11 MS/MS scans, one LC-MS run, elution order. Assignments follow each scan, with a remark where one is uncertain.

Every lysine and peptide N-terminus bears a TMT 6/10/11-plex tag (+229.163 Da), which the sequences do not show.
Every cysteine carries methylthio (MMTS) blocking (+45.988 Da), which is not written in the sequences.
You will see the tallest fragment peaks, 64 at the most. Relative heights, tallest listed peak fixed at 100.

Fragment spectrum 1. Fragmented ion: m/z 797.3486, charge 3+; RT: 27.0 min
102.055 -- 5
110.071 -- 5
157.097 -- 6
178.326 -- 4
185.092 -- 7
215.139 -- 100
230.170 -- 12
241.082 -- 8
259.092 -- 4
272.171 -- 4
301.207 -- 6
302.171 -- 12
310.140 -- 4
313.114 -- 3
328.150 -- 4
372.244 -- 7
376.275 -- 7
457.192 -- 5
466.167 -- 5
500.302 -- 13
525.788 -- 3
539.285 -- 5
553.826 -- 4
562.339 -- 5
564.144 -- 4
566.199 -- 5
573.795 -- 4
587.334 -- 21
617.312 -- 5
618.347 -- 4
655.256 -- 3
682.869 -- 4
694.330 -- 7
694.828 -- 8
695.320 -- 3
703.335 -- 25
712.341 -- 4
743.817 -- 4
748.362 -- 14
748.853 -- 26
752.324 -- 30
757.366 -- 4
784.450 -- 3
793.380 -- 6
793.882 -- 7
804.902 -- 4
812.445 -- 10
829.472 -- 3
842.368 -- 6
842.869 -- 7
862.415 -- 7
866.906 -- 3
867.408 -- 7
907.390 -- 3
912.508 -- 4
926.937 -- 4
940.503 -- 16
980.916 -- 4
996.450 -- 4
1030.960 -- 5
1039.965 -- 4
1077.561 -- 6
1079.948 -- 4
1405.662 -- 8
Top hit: AAQSPQQHS[Phospho]SGDPTEEESPV
Confidence: 80%
Also possible: AAQSPQQHSS[Phospho]GDPTEEESPV [15%]
The site of the modification is ambiguous.
Protein: Monocarboxylate transporter 1 (Slc16a1, P53986)
Assignments (top candidate):
E immonium 102.06
H immonium 110.07
internal-SP-CO 157.10
internal-SP 185.09
y2 215.14
cleaved tag 230.17
internal-EE-H2O 241.08
internal-EE 259.09
b1 301.21
y3 302.17
internal-PTE-H2O 310.14
internal-PTE 328.15
b2 372.24
internal-PTEE 457.19
b3 500.30
b8++ 539.29
b9-H3PO4++ 573.80
b4 587.33
b10-H3PO4++ 617.31
b12-H3PO4++ 703.34
b12-NH3++ 743.82
b12++ 752.32
a6 784.45
b6 812.45
b14-H2O++ 842.37
b14-H2O++ isotope 842.87
b15-H3PO4++ 866.91
b15-H3PO4++ isotope 867.41
b15-NH3++ 907.39
a7 912.51
b7 940.50
b8 1077.56
b18-NH3++ 1079.95
b12-H3PO4 1405.66

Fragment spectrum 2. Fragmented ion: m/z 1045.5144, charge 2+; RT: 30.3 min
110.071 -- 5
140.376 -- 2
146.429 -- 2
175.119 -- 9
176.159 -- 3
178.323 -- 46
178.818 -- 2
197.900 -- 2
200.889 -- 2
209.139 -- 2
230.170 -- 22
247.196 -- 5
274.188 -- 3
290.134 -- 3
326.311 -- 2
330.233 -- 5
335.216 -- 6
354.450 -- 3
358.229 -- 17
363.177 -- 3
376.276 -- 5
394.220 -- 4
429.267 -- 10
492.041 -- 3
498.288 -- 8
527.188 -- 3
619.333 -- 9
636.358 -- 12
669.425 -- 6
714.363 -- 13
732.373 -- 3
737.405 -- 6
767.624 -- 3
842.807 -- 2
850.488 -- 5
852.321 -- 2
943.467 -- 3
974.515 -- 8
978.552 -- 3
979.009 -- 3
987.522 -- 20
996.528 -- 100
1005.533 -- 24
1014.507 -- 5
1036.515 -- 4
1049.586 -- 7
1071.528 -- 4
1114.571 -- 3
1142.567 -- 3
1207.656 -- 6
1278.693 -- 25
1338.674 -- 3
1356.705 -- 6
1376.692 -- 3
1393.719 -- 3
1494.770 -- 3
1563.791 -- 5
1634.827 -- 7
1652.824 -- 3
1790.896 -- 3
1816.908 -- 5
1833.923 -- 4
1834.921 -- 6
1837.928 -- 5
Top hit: QAS[Phospho]TDAGTAGALTPQHVR
Confidence: 98%
Also possible: none in contention
Error: -0.7 ppm
Explained intensity: 62%
Protein: Transcriptional coactivator YAP1 (Yap1, P46938)
Assignments:
H immonium 110.07
y1 175.12
cleaved tag 230.17
y2 274.19
a1 330.23
b1 358.23
internal-PQH 363.18
y3-NH3 394.22
b2 429.27
b3-H3PO4 498.29
y5-NH3 619.33
y5 636.36
b5-H3PO4 714.36
y6 737.41
y7 850.49
b8-H3PO4 943.47
y9 978.55
prec-H3PO4++ 996.53
b9-H3PO4 1014.51
prec-H2O++ 1036.52
y10 1049.59
b10-H3PO4 1071.53
b11-H3PO4 1142.57
y12 1207.66
y13 1278.69
b13-H3PO4 1356.71
y14-NH3 1376.69
y14 1393.72
y15 1494.77
y16-H3PO4 1563.79
y17-H3PO4 1634.83

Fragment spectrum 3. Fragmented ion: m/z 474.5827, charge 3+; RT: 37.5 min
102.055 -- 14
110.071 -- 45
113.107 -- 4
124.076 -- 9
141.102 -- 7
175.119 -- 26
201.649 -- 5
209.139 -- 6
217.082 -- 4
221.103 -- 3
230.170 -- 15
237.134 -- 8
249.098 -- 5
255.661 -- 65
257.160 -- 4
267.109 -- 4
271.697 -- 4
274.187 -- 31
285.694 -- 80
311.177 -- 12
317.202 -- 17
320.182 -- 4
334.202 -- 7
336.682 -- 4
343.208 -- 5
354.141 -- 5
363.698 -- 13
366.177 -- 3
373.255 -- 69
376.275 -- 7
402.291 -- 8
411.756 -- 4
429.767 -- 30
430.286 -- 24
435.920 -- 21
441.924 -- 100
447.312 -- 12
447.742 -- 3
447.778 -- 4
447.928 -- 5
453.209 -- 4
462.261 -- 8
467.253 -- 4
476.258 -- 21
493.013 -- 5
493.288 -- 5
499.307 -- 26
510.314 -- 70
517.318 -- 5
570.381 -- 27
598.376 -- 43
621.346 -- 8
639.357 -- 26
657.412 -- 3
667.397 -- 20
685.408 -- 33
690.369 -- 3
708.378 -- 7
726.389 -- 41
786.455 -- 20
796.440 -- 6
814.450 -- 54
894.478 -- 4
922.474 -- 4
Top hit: SIS[Phospho]VSEHVVR
Confidence: 99%
Also possible: none in contention
Error: -1.1 ppm
Explained intensity: 72%
Protein: Tuberin (Tsc2, Q61037)
Assignments:
E immonium 102.06
H immonium 110.07
y1 175.12
internal-HV-CO 209.14
internal-SE 217.08
cleaved tag 230.17
internal-HV 237.13
internal-EH-H2O 249.10
y4++ 255.66
y2-NH3 257.16
internal-EH 267.11
y2 274.19
y5-H2O++ 311.18
b1 317.20
y5++ 320.18
internal-SEH 354.14
y6++ 363.70
internal-EHV 366.18
y3 373.26
a2 402.29
b2 430.29
prec-H3PO4+++ 441.92
y8-H3PO4++ 447.74
internal-VSEH 453.21
b7-H3PO4++ 476.26
y4-NH3 493.29
b3-H3PO4 499.31
y4 510.31
b4-H3PO4 598.38
y5-H2O 621.35
y5 639.36
b5-H3PO4 685.41
y6-H2O 708.38
y6 726.39
b6-H3PO4 814.45
y8-H3PO4 894.48

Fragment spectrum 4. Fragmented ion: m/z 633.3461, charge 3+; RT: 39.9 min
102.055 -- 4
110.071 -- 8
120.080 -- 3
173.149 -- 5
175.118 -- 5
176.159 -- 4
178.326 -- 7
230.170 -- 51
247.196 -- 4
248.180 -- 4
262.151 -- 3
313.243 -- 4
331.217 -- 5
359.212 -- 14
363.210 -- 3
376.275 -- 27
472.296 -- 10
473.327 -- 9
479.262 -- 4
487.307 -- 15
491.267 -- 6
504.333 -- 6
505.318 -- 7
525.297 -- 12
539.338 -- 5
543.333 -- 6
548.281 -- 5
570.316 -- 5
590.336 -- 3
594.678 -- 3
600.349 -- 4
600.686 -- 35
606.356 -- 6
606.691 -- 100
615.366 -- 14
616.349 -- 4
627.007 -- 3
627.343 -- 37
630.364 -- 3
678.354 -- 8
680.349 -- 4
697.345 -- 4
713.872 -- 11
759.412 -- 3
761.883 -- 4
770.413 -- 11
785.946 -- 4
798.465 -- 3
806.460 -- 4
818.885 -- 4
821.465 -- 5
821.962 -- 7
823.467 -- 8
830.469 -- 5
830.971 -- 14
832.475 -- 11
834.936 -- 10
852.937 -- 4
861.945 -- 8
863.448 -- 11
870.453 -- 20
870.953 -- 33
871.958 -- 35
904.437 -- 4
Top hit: EIASEY[Phospho]KYK
Confidence: 98%
Also possible: none in contention
Error: -2.2 ppm
Explained intensity: 35%
Protein: Nebulin (Neb, A0A571BF58)
Assignments:
E immonium 102.06
cleaved tag 230.17
a1 331.22
b1 359.21
y1 376.28
b2 472.30
y2 539.34
b3 543.33
y4++ 570.32
prec-H3PO4+++ 600.69
prec-H2O+++ 627.34
b4 630.36
y6++ 678.35
b7++ 680.35
y7++ 713.87
b5 759.41
b8++ 761.88
y8++ 770.41

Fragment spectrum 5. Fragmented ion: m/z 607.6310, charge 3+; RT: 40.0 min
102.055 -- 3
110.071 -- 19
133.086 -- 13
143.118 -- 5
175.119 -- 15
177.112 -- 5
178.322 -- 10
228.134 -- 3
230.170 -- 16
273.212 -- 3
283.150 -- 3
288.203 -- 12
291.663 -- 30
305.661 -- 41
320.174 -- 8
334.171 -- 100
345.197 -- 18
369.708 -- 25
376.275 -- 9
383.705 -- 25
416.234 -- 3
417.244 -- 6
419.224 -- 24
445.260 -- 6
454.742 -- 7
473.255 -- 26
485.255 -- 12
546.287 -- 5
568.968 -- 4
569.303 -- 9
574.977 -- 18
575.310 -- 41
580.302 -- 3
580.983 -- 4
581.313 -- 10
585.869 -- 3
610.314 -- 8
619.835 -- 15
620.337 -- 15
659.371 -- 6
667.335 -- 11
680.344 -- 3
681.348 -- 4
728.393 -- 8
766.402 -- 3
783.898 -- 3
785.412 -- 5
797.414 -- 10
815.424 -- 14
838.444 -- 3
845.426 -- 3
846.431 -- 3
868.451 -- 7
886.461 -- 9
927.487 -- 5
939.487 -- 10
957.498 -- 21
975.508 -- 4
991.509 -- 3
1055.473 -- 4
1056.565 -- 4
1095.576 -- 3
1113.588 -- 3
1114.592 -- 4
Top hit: DQHGVAASS[Phospho]LEELR
Confidence: 90%
Also possible: DQHGVAAS[Phospho]SLEELR [10%]
The site of the modification is ambiguous.
Error: +2.4 ppm
Explained intensity: 57%
Protein: DNA fragmentation factor subunit alpha (Dffa, O54786)
Assignments (top candidate):
E immonium 102.06
H immonium 110.07
y1 175.12
internal-GVA 228.13
cleaved tag 230.17
y2 288.20
b3++ 305.66
b4++ 334.17
b1 345.20
b5++ 383.71
y3 417.24
b6++ 419.22
a2 445.26
b7++ 454.74
b2 473.26
y4 546.29
b3 610.31
y5 659.37
b4 667.34
y6-H3PO4 728.39
b5 766.40
y7-H3PO4 815.42
y8-H3PO4 886.46
y9-H3PO4 957.50
y9 1055.47
y10-H3PO4 1056.57
y11-H3PO4 1113.59
y11-H3PO4 isotope 1114.59

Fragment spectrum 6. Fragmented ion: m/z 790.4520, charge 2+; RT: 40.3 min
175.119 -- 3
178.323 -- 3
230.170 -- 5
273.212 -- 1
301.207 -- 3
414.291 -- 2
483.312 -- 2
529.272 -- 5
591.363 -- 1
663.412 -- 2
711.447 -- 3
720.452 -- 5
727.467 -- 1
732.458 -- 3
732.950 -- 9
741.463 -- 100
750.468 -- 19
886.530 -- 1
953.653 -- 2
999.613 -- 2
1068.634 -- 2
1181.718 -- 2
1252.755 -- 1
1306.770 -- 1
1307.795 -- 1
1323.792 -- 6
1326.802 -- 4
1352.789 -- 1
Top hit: ALS[Phospho]LKPQER
Confidence: 99%
Also possible: none in contention
Error: -0.4 ppm
Explained intensity: 69%
Protein: Dystonin (Dst, Q91ZU6)
Assignments:
y1 175.12
cleaved tag 230.17
a1 273.21
b1 301.21
b2 414.29
b3-H3PO4 483.31
y4 529.27
y8-H3PO4++ 591.36
prec-H3PO4++ 741.46
y5 886.53
b5-H3PO4 953.65
y6 999.61
y7-H3PO4 1068.63
y8-H3PO4 1181.72

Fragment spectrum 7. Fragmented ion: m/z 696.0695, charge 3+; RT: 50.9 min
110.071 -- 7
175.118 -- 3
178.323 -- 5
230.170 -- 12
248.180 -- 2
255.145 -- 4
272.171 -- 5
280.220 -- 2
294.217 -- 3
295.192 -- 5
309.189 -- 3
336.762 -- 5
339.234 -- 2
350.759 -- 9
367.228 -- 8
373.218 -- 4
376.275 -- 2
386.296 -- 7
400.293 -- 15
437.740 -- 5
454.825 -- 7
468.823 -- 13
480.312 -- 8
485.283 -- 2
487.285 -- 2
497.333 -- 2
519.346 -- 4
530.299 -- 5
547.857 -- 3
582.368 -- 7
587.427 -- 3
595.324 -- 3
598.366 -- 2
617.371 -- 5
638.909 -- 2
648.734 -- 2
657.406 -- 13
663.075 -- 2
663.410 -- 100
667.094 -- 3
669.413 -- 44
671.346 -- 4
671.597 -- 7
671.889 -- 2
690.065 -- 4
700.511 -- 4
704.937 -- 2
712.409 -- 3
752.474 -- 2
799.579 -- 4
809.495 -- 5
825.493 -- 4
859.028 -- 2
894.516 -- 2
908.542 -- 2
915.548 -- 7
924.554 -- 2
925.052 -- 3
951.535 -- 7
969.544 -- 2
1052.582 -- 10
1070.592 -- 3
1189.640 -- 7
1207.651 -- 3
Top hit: KLVHTGS[Phospho]LNINVPR
Confidence: 99%
Also possible: none in contention
Error: +0.1 ppm
Explained intensity: 58%
Protein: 3',5'-cyclic-AMP phosphodiesterase 4A (Pde4a, O89084)
Assignments:
H immonium 110.07
y1 175.12
cleaved tag 230.17
y2-NH3 255.15
y2 272.17
b1++ 294.22
b2++ 350.76
b3++ 400.29
b4++ 468.82
y4 485.28
b5++ 519.35
b6++ 547.86
b7-H3PO4++ 582.37
b1 587.43
y11-H3PO4++ 595.32
y5 598.37
b8-H3PO4++ 638.91
prec-H3PO4+++ 663.41
prec-H2O+++ 690.07
b2 700.51
y6 712.41
b10-H3PO4++ 752.47
b3 799.58
b11-H3PO4++ 809.50
y7 825.49
b12-H3PO4++ 859.03
y8-H3PO4 894.52
y9-H3PO4 951.54
y10-H3PO4 1052.58
y11-H3PO4 1189.64

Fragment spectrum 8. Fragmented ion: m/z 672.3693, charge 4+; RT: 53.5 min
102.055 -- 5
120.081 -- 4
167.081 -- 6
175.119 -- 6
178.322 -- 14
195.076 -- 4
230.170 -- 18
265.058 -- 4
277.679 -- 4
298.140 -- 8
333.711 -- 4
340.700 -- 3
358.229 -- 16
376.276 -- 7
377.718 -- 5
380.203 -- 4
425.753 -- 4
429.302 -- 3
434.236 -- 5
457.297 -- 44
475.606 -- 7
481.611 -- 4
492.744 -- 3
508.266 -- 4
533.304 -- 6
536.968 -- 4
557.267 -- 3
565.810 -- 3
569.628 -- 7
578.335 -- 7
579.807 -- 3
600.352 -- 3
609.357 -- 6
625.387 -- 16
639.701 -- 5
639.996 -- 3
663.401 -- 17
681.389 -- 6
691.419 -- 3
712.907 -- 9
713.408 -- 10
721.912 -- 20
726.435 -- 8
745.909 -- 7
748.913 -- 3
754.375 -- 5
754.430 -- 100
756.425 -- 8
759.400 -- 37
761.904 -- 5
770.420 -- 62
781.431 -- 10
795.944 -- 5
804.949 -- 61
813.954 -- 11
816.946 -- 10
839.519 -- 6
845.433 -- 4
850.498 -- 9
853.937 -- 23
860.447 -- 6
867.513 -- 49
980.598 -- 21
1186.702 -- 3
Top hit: QVPAEILPS[Phospho]PQKTPEVTASR
Confidence: 95%
Also possible: none in contention
Error: -1.0 ppm
Explained intensity: 67%
Protein: Nascent polypeptide-associated complex subunit alpha, muscle-specific form (Naca, P70670)
Assignments:
E immonium 102.06
y1 175.12
cleaved tag 230.17
internal-PS[Phospho] 265.06
internal-PAE 298.14
b1 358.23
y7++ 380.20
a2 429.30
y4 434.24
b2 457.30
y11+++ 481.61
y5 533.30
y13+++ 569.63
y9-H2O++ 600.35
y9++ 609.36
b4 625.39
y11-H2O++ 712.91
y11-H2O++ isotope 713.41
y11++ 721.91
a5 726.44
b5 754.43
y12-H3PO4++ 756.43
y7 759.40
y13-H3PO4++ 804.95
a6 839.52
y13++ 853.94
y8 860.45
b6 867.51
b7 980.60

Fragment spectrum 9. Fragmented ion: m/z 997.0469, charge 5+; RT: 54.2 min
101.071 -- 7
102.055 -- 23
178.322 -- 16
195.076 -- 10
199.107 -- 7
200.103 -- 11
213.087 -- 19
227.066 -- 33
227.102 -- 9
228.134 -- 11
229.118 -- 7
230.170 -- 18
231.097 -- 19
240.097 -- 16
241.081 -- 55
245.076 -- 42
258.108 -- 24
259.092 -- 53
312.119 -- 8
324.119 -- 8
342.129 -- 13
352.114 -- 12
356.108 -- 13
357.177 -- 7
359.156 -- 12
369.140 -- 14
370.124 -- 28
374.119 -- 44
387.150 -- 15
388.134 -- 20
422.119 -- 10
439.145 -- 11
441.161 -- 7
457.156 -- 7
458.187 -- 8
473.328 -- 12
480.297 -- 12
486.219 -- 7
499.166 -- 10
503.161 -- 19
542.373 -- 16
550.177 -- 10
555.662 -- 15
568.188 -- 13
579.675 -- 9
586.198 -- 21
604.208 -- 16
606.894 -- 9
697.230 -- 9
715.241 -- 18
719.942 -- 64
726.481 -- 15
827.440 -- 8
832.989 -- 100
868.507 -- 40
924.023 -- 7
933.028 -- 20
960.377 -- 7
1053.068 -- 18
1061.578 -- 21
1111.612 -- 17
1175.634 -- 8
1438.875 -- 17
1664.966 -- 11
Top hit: M[Oxidation]S[Phospho]DEETEQVEEQYEEEEEAQEEEEVQEEEKPRPK
Confidence: 40%
Also possible: M[Oxidation]SDEET[Phospho]EQVEEQYEEEEEAQEEEEVQEEEKPRPK [10%]; M[Oxidation]SDEETEQVEEQY[Phospho]EEEEEAQEEEEVQEEEKPRPK [5%]
The site of the modification is ambiguous.
Assignments (top candidate):
Q immonium 101.07
E immonium 102.06
cleaved tag 230.17
y2 473.33
y5++ 542.37
y6++ 606.89
y4 726.48

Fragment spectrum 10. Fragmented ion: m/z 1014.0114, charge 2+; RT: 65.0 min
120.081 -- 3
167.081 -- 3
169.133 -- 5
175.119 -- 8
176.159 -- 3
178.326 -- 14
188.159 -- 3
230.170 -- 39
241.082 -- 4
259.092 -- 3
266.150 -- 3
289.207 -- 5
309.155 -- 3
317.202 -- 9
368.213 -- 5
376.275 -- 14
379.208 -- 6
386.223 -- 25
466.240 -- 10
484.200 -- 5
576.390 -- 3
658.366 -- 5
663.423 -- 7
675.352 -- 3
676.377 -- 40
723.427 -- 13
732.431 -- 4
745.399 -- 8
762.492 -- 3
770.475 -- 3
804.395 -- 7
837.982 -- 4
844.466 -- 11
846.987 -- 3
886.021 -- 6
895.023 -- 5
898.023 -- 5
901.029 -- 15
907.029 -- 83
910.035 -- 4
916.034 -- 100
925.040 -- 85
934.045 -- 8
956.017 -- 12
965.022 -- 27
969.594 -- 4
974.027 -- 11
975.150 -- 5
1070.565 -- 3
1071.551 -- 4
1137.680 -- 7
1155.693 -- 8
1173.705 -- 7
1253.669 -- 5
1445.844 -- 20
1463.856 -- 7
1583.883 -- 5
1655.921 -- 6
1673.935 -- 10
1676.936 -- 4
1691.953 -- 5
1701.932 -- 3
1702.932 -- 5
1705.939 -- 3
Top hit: SS[Phospho]PFKVS[Phospho]PLSFGR
Confidence: 99%
Also possible: none in contention
Error: -0.7 ppm
Explained intensity: 31%
Protein: Caveolae-associated protein 2 (Cavin2, Q63918)
Assignments:
F immonium 120.08
y1 175.12
cleaved tag 230.17
a1 289.21
b1 317.20
y3 379.21
b2-H3PO4 386.22
y4 466.24
b2 484.20
y6-H2O 658.37
y6 676.38
y11-H3PO4++ 723.43
y7-H3PO4 745.40
y8-H3PO4 844.47
prec-H3PO4++ 965.02
b7-H3PO4 1253.67
y11-H3PO4 1445.84

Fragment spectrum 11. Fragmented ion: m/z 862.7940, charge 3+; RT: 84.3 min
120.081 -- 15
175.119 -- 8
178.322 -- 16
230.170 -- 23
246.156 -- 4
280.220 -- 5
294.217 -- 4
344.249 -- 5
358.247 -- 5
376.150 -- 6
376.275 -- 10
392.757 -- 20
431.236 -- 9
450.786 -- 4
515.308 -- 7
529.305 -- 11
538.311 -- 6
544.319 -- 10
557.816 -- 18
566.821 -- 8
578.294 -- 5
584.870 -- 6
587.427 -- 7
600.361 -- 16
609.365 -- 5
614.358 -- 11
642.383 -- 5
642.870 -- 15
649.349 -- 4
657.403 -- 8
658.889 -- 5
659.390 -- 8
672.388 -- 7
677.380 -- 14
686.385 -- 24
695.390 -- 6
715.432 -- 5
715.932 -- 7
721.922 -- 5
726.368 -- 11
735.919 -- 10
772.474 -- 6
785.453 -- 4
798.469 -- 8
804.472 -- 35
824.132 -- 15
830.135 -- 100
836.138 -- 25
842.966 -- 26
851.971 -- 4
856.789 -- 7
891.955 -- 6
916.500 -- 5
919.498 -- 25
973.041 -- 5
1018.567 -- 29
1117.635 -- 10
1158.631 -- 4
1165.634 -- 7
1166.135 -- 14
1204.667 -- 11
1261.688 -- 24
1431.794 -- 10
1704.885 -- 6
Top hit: KQS[Phospho]GSEGLGSVVDFLLANAR
Confidence: 98%
Also possible: none in contention
Error: -0.7 ppm
Explained intensity: 68%
Protein: Mitochondrial dynamics protein MID49 (Mief2, Q5NCS9)
Assignments:
F immonium 120.08
y1 175.12
cleaved tag 230.17
y2 246.16
b1++ 294.22
b2++ 358.25
b3-H3PO4++ 392.76
y4 431.24
b6-H3PO4++ 529.31
y5 544.32
b7-H3PO4++ 557.82
b6++ 578.29
b1 587.43
b8-H3PO4++ 614.36
b9-H3PO4++ 642.87
y6 657.40
b10-H3PO4++ 686.39
b10-H2O++ 726.37
b11-H3PO4++ 735.92
b12-H3PO4++ 785.45
y7 804.47
prec-H3PO4+++ 830.14
b13-H3PO4++ 842.97
prec-H2O+++ 856.79
b13++ 891.96
b14-H3PO4++ 916.50
y8 919.50
b15-H3PO4++ 973.04
y9 1018.57
y10 1117.64
y11 1204.67
y12 1261.69
y14 1431.79
y17 1704.89

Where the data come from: The sample was obtained from Mus musculus. Recorded for this sample: strain: C57BL/6J; material: quadriceps muscle; extract: TiO2 phosphopeptide enrichment (acetyl-lysine flow-through); sex: female; mixed groups: young, aged, aged + Corylin, pooled reference. The protease used was trypsin. The instrument in this experiment was Orbitrap Fusion Lumos.